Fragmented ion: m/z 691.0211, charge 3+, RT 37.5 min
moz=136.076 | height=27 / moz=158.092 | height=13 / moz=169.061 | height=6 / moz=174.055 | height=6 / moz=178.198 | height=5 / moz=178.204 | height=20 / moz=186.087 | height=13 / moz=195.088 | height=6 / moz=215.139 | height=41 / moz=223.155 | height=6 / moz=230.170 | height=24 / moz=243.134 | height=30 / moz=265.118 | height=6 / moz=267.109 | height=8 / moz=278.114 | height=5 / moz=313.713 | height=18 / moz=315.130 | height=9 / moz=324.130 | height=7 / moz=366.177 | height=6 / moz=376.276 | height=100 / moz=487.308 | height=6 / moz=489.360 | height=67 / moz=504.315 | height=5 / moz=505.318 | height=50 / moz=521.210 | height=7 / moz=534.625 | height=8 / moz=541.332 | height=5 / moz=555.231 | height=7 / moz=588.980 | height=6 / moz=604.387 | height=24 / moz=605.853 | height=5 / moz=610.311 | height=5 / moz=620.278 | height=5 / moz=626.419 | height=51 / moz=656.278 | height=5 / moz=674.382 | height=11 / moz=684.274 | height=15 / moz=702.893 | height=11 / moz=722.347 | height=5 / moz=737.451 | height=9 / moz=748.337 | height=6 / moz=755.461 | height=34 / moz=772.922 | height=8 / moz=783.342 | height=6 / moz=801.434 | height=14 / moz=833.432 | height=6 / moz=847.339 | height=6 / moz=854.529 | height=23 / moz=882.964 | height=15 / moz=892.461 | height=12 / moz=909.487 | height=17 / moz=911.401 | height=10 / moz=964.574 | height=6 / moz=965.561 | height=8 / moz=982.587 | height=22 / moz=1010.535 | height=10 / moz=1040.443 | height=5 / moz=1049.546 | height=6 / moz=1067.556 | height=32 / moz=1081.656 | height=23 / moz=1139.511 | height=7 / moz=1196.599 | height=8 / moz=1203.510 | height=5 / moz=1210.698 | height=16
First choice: LEYGGM(+15.99)GHEVQVEHIK(+229.16)
Probability: 99%
Elemental formula: C88[13C]4H144N23[15N]O28S
Precursor error: +0.4 ppm
Matched intensity: 62%
Backbone bonds with an ion: 12 of 15
Protein: Carboxymethylenebutenolidase homolog (Cmbl, Q8R1G2)
Species: Mus musculus
Measured neutral mass: 2070.041 Da
Residues whose order the peaks leave open: L1-E2, G4-M6
Marked peaks:
376.276	y1
489.360	y2
626.419	y3
215.139	a2
755.461	y4
243.134	b2
136.076	imm. Y
230.170	whole tag
1081.656	y7
854.529	y5
982.587	y6
313.713	y3 2+
1210.698	y8
801.434	y13-CH4SO 2+
674.382	y9 2+
702.893	y10 2+
737.451	y4-H2O
965.561	y6-NH3
267.109	int HE
324.130	int GHE
783.342	b14-NH3 2+
195.088	int GH
833.432	y13 2+
964.574	y6-H2O
366.177	int HEV
605.853	y8 2+
541.332	y7 2+
278.114	int YGG
610.311	y14 3+

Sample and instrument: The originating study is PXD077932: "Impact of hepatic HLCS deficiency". Sample origin: Mus musculus. Conditions of this sample: run type: fraction series; material: liver; genotype: Hlcs floxed; time: 24 h fasted; tmt mix: eGFP-injected control and iCre-injected Hlcs liver knockout; fraction: 11. The digesting enzyme was trypsin. The instrument was Orbitrap Fusion Lumos, and the fragmentation method was HCD.